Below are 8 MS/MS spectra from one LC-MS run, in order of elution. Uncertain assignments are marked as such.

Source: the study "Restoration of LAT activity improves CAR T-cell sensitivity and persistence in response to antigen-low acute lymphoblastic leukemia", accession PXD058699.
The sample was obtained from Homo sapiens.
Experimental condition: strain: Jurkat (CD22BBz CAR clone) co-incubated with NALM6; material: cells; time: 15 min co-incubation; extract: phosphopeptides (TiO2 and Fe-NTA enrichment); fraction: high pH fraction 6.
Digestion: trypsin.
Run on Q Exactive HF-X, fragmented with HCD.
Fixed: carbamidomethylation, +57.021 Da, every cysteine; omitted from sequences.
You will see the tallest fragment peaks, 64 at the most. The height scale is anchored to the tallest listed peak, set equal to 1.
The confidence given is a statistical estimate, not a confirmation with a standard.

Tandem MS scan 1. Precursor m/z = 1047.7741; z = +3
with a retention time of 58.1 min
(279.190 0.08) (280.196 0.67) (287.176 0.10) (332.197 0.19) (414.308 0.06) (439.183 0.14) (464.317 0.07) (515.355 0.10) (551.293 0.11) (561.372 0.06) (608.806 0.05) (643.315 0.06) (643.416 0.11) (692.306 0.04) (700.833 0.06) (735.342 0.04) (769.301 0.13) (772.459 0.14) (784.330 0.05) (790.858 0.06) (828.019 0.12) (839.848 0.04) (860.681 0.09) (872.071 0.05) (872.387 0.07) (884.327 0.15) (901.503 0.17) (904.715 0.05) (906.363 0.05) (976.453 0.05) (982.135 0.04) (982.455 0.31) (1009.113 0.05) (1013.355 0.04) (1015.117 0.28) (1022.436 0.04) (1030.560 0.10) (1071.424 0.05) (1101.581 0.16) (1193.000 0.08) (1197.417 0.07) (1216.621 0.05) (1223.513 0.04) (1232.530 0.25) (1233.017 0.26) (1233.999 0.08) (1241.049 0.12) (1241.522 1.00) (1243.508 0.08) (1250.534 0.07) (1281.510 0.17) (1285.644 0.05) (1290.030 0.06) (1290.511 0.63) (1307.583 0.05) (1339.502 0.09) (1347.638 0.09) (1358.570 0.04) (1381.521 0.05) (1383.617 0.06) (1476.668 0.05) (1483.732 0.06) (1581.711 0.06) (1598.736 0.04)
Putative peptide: ALFK(+4.03)PPEDSQDDES(+79.97)DS(+79.97)DAEEEQTTK(+4.03)R(+6.02) - very strong, 99%
Modified residues: a SILAC label on K4, phosphorylation on S14, phosphorylation on S16, a SILAC label on K25 and a heavy SILAC label on R26
Matched intensity: 38%
Protein: THO complex subunit 5 (THOC5, Q13769)
Taxon: Homo sapiens
Peak labels: 332.197 -> b(3), 414.308 -> y(3), 439.183 -> internal-PPED, 464.317 -> b(4), 515.355 -> y(4), 551.293 -> y(9) 2+, 561.372 -> b(5), 608.806 -> y(10) 2+, 643.315 -> y(11)-H3PO4 2+, 643.416 -> y(5), 692.306 -> y(11) 2+, 700.833 -> y(12)-H3PO4 2+, 772.459 -> y(6), 784.330 -> y(13)-H3PO4 2+, 901.503 -> y(7), 906.363 -> y(15)-H3PO4 2+, 1015.117 -> parent-H3PO4 3+, 1071.424 -> y(18)-H3PO4 2+, 1101.581 -> y(9), 1216.621 -> y(10), 1285.644 -> y(11)-H3PO4, 1290.511 -> y(22)-H3PO4 2+, 1339.502 -> y(22) 2+, 1347.638 -> b(12), 1383.617 -> y(11), 1476.668 -> b(13)

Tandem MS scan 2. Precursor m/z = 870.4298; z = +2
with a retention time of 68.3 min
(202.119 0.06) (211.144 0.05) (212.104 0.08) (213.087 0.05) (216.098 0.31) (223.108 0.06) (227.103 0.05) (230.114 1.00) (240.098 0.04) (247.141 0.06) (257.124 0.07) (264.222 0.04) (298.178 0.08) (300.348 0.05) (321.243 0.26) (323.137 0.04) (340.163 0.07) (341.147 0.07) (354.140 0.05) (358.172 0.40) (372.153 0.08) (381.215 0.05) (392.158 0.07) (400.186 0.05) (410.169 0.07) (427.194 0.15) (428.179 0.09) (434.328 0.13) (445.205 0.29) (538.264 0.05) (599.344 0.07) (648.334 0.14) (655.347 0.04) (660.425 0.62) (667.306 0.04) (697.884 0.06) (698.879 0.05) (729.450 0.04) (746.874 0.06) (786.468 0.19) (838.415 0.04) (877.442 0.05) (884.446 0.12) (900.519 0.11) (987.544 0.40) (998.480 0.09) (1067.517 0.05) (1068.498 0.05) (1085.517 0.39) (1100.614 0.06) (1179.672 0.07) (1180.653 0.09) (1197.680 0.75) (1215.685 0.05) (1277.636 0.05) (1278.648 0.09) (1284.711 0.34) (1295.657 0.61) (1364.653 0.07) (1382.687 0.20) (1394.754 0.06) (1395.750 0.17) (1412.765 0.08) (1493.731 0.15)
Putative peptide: TQQSPISNGS(+79.97)PELGIK(+4.03) - very strong, 99%
Modified residues: phosphorylation on S10 and a SILAC label on K16
Matched intensity: 84%
Protein: ETS-related transcription factor Elf-2 (ELF2, Q15723)
Taxon: Homo sapiens
Peak labels: 202.119 -> a(2), 211.144 -> internal-PI, 212.104 -> b(2)-H2O, 213.087 -> b(2)-NH3, 216.098 -> internal-QS, 227.103 -> internal-PE, 230.114 -> b(2), 257.124 -> internal-QQ, 264.222 -> y(2), 298.178 -> internal-SPI, 321.243 -> y(3), 340.163 -> b(3)-H2O, 341.147 -> b(3)-NH3, 358.172 -> b(3), 427.194 -> b(4)-H2O, 428.179 -> b(4)-NH3, 434.328 -> y(4), 445.205 -> b(4), 599.344 -> y(12)-H3PO4 2+, 648.334 -> y(12) 2+, 655.347 -> b(6), 660.425 -> y(6), 729.450 -> y(7)-H3PO4, 746.874 -> y(14)-H2O 2+, 786.468 -> y(8)-H3PO4, 838.415 -> b(8)-H2O, 884.446 -> y(8), 900.519 -> y(9)-H3PO4, 987.544 -> y(10)-H3PO4, 998.480 -> y(9), 1067.517 -> y(10)-H2O, 1068.498 -> y(10)-NH3, 1085.517 -> y(10), 1197.680 -> y(12)-H3PO4, 1277.636 -> y(12)-H2O, 1284.711 -> y(13)-H3PO4, 1295.657 -> y(12), 1382.687 -> y(13), 1412.765 -> y(14)-H3PO4, 1493.731 -> y(14)-NH3

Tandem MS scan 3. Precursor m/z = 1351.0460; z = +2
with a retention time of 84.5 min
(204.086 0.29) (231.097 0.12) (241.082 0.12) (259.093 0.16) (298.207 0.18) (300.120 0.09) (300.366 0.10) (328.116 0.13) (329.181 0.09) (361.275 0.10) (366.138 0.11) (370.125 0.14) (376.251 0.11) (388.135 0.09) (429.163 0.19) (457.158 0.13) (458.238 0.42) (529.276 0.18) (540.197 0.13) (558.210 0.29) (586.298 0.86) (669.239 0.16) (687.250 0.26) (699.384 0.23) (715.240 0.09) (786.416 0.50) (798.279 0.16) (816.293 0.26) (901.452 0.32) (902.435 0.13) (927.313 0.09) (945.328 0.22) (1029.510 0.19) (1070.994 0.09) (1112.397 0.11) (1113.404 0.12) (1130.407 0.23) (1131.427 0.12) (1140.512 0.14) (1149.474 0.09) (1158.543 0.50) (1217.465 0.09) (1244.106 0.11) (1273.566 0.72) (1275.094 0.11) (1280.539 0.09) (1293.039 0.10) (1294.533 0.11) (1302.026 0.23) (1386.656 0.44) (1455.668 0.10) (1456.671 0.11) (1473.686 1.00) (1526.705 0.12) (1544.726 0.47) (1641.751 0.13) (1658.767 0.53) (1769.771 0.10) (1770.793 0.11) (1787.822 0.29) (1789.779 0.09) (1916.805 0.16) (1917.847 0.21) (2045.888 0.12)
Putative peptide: TES(+79.97)EEEEENASLDEQDSLGACFK(+4.03) - strong, 90%
Modified residues: phosphorylation on S3 and a SILAC label on K23
Matched intensity: 72%
Protein: Histone lysine demethylase PHF8 (PHF8, Q9UPP1)
Taxon: Homo sapiens
Peak labels: 231.097 -> b(2), 241.082 -> internal-EE-H2O, 259.093 -> internal-EE, 298.207 -> y(2), 300.120 -> b(3)-H3PO4, 329.181 -> internal-SLGA, 370.125 -> internal-EEE-H2O, 388.135 -> internal-EEE, 429.163 -> b(4)-H3PO4, 458.238 -> y(3), 529.276 -> y(4), 558.210 -> b(5)-H3PO4, 586.298 -> y(5), 687.250 -> b(6)-H3PO4, 699.384 -> y(6), 786.416 -> y(7), 816.293 -> b(7)-H3PO4, 901.452 -> y(8), 945.328 -> b(8)-H3PO4, 1029.510 -> y(9), 1130.407 -> b(10)-H3PO4, 1158.543 -> y(10), 1273.566 -> y(11), 1386.656 -> y(12), 1455.668 -> y(13)-H2O, 1456.671 -> y(13)-NH3, 1473.686 -> y(13), 1526.705 -> y(14)-H2O, 1544.726 -> y(14), 1641.751 -> y(15)-NH3, 1658.767 -> y(15), 1770.793 -> y(16)-NH3, 1787.822 -> y(16), 2045.888 -> y(18)

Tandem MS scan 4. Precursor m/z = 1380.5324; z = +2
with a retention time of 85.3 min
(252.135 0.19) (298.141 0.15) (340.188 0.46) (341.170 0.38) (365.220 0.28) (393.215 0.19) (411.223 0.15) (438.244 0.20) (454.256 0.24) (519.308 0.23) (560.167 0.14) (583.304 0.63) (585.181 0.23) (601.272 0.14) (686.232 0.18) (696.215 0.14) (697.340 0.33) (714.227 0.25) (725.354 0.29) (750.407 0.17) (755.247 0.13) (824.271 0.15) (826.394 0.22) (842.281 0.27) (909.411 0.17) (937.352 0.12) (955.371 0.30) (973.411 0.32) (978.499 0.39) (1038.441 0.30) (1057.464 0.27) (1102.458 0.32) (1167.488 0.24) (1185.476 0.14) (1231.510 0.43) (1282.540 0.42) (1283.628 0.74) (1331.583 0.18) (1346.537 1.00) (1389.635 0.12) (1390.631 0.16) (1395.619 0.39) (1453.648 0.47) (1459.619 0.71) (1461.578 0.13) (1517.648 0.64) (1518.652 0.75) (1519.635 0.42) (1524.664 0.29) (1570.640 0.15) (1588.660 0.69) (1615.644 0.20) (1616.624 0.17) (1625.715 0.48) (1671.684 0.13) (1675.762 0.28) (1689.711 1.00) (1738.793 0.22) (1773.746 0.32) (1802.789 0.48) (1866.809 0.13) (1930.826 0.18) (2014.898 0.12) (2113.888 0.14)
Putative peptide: SSS(+79.97)DDEEQLTELDEEM(+15.99)ENEICR(+6.02) - very weak, 35%; S(+79.97)SSDDEEQLTELDEEM(+15.99)ENEICR(+6.02) - very weak, 30%; SS(+79.97)SDDEEQLTELDEEM(+15.99)ENEICR(+6.02) - very weak, 30%
Protein: Protein SAAL1 (SAAL1, Q96ER3)
Taxon: Homo sapiens
Peak labels, assuming the first: 341.170 -> y(2), 454.256 -> y(3), 583.304 -> y(4), 697.340 -> y(5), 826.394 -> y(6), 973.411 -> y(7), 1102.458 -> y(8), 1231.510 -> y(9), 1282.540 -> y(10)-CH4SO, 1346.537 -> y(10), 1395.619 -> y(11)-CH4SO, 1459.619 -> y(11), 1524.664 -> y(12)-CH4SO, 1570.640 -> y(12)-H2O, 1588.660 -> y(12), 1625.715 -> y(13)-CH4SO, 1671.684 -> y(13)-H2O, 1689.711 -> y(13), 1738.793 -> y(14)-CH4SO, 1802.789 -> y(14), 1930.826 -> y(15)

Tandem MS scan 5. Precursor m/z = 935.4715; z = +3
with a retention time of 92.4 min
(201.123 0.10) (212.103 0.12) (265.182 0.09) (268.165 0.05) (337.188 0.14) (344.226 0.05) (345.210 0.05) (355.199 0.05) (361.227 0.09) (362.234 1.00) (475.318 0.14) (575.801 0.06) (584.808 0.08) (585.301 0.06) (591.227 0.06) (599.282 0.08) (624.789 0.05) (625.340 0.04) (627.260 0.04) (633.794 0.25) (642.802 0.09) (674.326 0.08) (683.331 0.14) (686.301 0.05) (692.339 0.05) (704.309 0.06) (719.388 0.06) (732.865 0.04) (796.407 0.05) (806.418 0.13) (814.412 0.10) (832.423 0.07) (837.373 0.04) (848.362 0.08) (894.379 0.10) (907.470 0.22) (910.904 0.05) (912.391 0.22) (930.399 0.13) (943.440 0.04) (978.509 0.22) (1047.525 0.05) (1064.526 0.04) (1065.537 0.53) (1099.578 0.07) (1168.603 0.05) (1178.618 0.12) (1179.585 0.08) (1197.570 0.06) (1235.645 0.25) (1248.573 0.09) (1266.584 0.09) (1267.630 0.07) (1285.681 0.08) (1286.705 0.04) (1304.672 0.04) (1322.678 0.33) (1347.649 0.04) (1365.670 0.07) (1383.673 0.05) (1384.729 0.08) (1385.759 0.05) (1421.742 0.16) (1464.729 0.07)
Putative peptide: EVS(+79.97)SR(+6.02)PSTPGLSVVSGISATSEDIPNK(+4.03) - weak, 55%; EVSS(+79.97)R(+6.02)PSTPGLSVVSGISATSEDIPNK(+4.03) - very weak, 35%
Protein: GTPase-activating protein and VPS9 domain-containing protein 1 (GAPVD1, Q14C86)
Taxon: Homo sapiens
Peak labels, assuming the first: 201.123 -> a(2), 212.103 -> internal-PN, 265.182 -> y(2), 268.165 -> internal-PGL, 344.226 -> y(3)-H2O, 345.210 -> y(3)-NH3, 355.199 -> internal-PGLS, 362.234 -> y(3), 475.318 -> y(4), 599.282 -> b(11) 2+, 627.260 -> b(5)-H2O, 633.794 -> b(12)-H2O 2+, 642.802 -> b(12) 2+, 683.331 -> b(13)-H2O 2+, 692.339 -> b(13) 2+, 719.388 -> y(6), 732.865 -> b(14)-H2O 2+, 806.418 -> y(7), 832.423 -> b(8)-H3PO4, 907.470 -> y(8), 912.391 -> b(8)-H2O, 930.399 -> b(8), 978.509 -> y(9), 1047.525 -> y(10)-H2O, 1065.537 -> y(10), 1099.578 -> b(11)-H3PO4, 1178.618 -> y(11), 1197.570 -> b(11), 1235.645 -> y(12), 1266.584 -> b(12)-H2O, 1285.681 -> b(13)-H3PO4, 1304.672 -> y(13)-H2O, 1322.678 -> y(13), 1383.673 -> b(13), 1421.742 -> y(14), 1464.729 -> b(14)-H2O

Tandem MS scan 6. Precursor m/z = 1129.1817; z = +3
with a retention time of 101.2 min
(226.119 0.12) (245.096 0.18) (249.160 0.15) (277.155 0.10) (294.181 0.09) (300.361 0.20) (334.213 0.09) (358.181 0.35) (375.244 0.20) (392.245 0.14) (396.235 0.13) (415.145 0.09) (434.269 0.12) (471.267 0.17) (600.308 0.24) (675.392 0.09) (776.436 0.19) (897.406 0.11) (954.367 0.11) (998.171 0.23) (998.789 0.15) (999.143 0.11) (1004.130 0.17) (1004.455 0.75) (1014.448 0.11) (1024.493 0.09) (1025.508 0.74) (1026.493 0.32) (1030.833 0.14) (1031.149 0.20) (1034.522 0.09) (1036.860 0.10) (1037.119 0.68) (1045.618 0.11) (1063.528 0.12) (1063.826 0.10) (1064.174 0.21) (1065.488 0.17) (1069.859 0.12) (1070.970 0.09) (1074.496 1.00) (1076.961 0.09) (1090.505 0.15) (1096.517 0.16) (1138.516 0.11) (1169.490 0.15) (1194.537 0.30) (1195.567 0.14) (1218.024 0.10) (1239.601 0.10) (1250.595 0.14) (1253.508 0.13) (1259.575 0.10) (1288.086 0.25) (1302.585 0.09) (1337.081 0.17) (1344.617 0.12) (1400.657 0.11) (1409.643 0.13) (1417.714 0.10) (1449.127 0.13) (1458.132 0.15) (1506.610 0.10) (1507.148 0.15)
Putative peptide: M(+15.99)PLLELGGETT(+79.97)PPLSTER(+6.02)S(+79.97)PEAVGSECPSR(+6.02) - weak, 55%; M(+15.99)PLLELGGETT(+79.97)PPLS(+79.97)TER(+6.02)SPEAVGSECPSR(+6.02) - very weak, 15%; M(+15.99)PLLELGGET(+79.97)TPPLSTER(+6.02)S(+79.97)PEAVGSECPSR(+6.02) - very weak, 5%; M(+15.99)PLLELGGETT(+79.97)PPLST(+79.97)ER(+6.02)SPEAVGSECPSR(+6.02) - very weak, 5%; none of these - very weak, 20%
Protein: Beta/gamma crystallin domain-containing protein 1 (CRYBG1, Q9Y4K1)
Taxon: Homo sapiens
Peak labels, assuming the first: 245.096 -> b(2), 294.181 -> b(3)-CH4SO, 358.181 -> b(3), 471.267 -> b(4), 600.308 -> b(5), 1025.508 -> y(19)-H3PO4 2+, 1065.488 -> y(19)-H2O 2+, 1074.496 -> y(19) 2+, 1096.517 -> parent-H3PO4 3+, 1194.537 -> y(11), 1259.575 -> y(23)-H3PO4 2+, 1288.086 -> y(24)-H3PO4 2+, 1337.081 -> y(24) 2+, 1344.617 -> y(25)-H3PO4 2+, 1449.127 -> y(26)-H2O 2+, 1458.132 -> y(26) 2+

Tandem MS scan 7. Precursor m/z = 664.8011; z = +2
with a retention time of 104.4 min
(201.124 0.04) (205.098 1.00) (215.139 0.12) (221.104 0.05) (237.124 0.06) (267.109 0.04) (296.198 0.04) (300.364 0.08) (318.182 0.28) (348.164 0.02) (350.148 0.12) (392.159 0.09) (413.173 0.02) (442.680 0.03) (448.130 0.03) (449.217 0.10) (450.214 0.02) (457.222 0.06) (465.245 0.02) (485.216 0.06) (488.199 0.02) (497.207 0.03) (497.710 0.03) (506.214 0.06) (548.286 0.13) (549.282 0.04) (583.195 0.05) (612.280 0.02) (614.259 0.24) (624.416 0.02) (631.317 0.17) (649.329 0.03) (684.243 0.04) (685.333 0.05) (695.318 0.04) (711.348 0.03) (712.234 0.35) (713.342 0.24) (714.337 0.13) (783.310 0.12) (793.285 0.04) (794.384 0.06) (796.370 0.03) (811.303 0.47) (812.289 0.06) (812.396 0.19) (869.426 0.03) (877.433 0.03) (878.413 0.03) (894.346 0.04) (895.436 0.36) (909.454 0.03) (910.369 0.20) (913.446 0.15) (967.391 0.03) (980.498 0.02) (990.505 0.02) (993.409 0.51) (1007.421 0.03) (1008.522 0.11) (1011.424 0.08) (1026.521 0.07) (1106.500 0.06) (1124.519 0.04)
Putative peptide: TYT(+79.97)HEVVTLW - moderate, 75%; T(+79.97)YTHEVVTLW - very weak, 25%
Peak labels, assuming the first: 201.124 -> internal-VT, 205.098 -> y(1), 215.139 -> internal-TL, 237.124 -> a(2), 267.109 -> internal-HE, 318.182 -> y(2), 457.222 -> b(8)-H3PO4 2+, 465.245 -> internal-HEVV, 485.216 -> b(4)-H3PO4, 497.207 -> b(8)-H2O 2+, 506.214 -> b(8) 2+, 583.195 -> b(4), 614.259 -> b(5)-H3PO4, 684.243 -> a(5), 712.234 -> b(5), 783.310 -> a(6), 793.285 -> b(6)-H2O, 811.303 -> b(6), 812.396 -> b(7)-H3PO4, 910.369 -> b(7), 913.446 -> b(8)-H3PO4, 993.409 -> b(8)-H2O, 1011.424 -> b(8), 1026.521 -> b(9)-H3PO4, 1106.500 -> b(9)-H2O, 1124.519 -> b(9)

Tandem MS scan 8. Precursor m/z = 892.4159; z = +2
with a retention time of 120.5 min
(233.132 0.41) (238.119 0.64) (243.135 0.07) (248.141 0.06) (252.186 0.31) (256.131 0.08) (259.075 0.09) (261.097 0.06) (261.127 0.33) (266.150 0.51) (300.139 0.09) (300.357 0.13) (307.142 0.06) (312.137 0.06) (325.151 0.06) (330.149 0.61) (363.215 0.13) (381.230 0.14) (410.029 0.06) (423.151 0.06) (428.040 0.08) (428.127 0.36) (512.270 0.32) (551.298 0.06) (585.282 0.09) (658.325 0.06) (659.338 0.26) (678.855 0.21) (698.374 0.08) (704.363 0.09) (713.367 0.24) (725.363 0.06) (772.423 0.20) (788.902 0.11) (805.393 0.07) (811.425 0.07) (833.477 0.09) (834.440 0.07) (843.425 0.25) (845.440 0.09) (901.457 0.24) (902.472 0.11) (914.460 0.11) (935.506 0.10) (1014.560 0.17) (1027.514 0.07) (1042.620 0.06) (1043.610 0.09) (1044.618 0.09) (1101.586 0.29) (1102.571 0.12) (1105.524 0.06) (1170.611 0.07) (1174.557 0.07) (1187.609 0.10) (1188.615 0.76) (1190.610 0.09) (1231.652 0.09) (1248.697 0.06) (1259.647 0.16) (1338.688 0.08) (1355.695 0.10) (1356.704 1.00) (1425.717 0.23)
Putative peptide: M(+15.99)LS(+79.97)PASSLELFMETK(+4.03) - very strong, 99%
Modified residues: oxidation on M1, phosphorylation on S3 and a SILAC label on K15
Matched intensity: 69%
Protein: Transcription factor HIVEP2 (HIVEP2, P31629)
Taxon: Homo sapiens
Peak labels: 233.132 -> a(2), 238.119 -> internal-PAS-H2O, 243.135 -> internal-LE, 252.186 -> y(2), 256.131 -> internal-PAS, 261.127 -> b(2), 330.149 -> b(3)-H3PO4, 363.215 -> y(3)-H2O, 381.230 -> y(3), 428.127 -> b(3), 512.270 -> y(4), 551.298 -> y(9) 2+, 659.338 -> y(5), 678.855 -> y(12) 2+, 713.367 -> y(13)-H3PO4 2+, 772.423 -> y(6), 843.425 -> parent-H3PO4 2+, 901.457 -> y(7), 1014.560 -> y(8), 1027.514 -> b(10)-H3PO4, 1101.586 -> y(9), 1170.611 -> y(10)-H2O, 1188.615 -> y(10), 1259.647 -> y(11), 1338.688 -> y(12)-H2O, 1356.704 -> y(12), 1425.717 -> y(13)-H3PO4